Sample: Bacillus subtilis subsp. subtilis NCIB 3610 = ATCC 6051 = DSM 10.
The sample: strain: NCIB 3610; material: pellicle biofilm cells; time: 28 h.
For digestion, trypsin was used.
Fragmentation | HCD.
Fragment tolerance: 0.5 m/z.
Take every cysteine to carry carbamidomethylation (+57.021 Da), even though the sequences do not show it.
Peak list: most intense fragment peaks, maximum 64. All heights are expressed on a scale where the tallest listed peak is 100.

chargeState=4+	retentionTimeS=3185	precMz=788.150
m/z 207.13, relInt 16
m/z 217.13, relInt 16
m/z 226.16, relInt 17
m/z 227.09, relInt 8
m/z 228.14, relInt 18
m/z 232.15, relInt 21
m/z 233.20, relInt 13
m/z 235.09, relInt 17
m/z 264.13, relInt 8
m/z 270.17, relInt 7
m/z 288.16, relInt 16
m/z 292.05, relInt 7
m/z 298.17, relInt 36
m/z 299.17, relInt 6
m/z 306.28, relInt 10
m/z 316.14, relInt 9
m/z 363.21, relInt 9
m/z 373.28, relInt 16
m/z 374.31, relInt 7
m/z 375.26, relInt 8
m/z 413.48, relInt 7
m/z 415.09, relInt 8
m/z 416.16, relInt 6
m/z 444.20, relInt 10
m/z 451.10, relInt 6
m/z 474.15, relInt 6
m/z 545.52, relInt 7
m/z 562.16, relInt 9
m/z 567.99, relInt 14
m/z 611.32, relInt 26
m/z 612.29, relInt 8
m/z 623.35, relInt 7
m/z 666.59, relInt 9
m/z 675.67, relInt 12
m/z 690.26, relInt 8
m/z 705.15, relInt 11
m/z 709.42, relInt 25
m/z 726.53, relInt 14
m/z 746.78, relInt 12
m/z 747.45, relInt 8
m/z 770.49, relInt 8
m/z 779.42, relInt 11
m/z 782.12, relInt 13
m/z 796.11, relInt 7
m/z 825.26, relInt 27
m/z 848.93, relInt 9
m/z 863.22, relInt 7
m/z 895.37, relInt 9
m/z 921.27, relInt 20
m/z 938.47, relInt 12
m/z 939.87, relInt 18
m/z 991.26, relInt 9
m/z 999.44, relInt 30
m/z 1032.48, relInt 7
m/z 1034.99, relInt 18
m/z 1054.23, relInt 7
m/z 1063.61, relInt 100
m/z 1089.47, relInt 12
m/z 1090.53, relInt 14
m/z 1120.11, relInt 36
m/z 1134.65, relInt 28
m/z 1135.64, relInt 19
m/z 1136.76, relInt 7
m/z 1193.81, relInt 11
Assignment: DTVQYASFLGAGVYDHYQPVIVDHVISR
ID confidence: 99%
Competing matches: none found
Molecular formula: C144H213N37O43
Calculated monoisotopic mass: 3148.5618 Da
Cleavages seen: 16 of 27
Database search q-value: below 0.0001
Taxon: Bacillus subtilis
Precursor neutral mass: 3148.571 Da
Marked peaks: y(3) = 375.26, y(4) = 474.15, y(5) = 611.32, y(5)++ = 306.28, y(6) = 726.53, y(7) = 825.26, y(7)++ = 413.48, y(8) = 938.47, y(10) = 1134.65, y(10)++ = 567.99, y(13)++ = 782.12, y(15)++ = 921.27, y(17)+++ = 666.59, y(18)++ = 1034.99, y(18)+++ = 690.26, y(21)+++ = 796.11, b(2) = 217.13, b(3) = 316.14, b(4) = 444.20, b(16)++ = 863.22, y(19)-H2O++ = 1054.23, b(3)-H2O = 298.17, b(7)-H2O = 747.45, b(8)-NH3 = 895.37, a(3) = 288.16, y(6)-NH3 or y(19)+++ = 709.42, y(17)++ or b(18)-H2O++ = 999.44, y(5) isotope = 612.29, y(10) isotope = 1135.64